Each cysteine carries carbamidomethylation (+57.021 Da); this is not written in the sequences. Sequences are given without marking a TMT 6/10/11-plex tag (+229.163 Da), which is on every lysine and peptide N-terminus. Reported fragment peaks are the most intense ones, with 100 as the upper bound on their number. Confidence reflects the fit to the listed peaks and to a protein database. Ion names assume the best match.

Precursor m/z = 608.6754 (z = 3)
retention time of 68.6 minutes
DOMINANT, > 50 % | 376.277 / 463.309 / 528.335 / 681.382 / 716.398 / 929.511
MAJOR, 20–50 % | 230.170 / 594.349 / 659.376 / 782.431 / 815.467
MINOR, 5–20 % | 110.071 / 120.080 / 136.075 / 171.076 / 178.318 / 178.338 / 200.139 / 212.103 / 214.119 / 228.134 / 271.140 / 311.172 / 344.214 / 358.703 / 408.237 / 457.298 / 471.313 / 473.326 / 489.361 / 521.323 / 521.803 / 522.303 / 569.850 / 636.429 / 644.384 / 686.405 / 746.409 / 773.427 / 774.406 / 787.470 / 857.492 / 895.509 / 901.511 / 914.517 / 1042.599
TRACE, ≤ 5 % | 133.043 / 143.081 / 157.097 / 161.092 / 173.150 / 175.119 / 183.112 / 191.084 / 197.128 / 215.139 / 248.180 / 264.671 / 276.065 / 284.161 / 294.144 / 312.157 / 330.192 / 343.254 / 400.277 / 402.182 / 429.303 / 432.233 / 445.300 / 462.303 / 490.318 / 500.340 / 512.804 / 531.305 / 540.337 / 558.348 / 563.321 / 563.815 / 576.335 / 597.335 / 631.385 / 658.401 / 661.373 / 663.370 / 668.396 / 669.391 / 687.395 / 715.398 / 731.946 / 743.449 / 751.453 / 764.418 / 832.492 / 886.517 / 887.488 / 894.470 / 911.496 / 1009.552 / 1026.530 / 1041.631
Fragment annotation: y1 376.277; y2 463.309; y3 594.349; y4 681.382; y5 782.431; y6 895.509; y7 1009.552; b1 344.214; b2 457.298; b3 528.335; b4 659.376; b5 716.398; b6 815.467; b7 929.511; b8 1042.599; y2-H2O 445.300; y3-H2O 576.335; y4-H2O 663.370; y5-H2O 764.418; b7-H2O 911.496; a2 429.303; a3 500.340; a4 631.385; a6 787.470; a7 901.511; int GV 157.097; int LT-H2O 197.128; int NL-CO 200.139; int VN 214.119; int LT 215.139; int NL 228.134; int GVN 271.140; int MGVN 402.182; cleaved tag 230.170
Leading candidate: NLAMGVNLTSMSK [0.99]
Mods: only the fixed ones | Elemental formula: C72[13C]8H140N18[15N]2O23S2 | Calculated mass: 1823.0051 Da | Intensity explained: 70% | Bonds covered: 12 of 12 | Organism: Homo sapiens | Observed mass: 1823.004 Da | Residues whose order the peaks leave open: none

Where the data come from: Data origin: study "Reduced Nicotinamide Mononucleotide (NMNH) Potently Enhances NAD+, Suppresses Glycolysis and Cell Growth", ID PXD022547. The sample derives from Homo sapiens. The study tests whether reduced nicotinamide mononucleotide (NMNH) raises NAD+ and NADH more strongly than NMN and how it affects glycolysis, the TCA cycle and cell growth. Proteomics of human cultured cells treated with NMNH or control used TMT sixplex labelling, so each run holds a mix of conditions, apparently split into HPLC fractions. The sample: material: cultured cells. Protein cleavage by trypsin. Instrument: Orbitrap Fusion Lumos (fragmentation by HCD).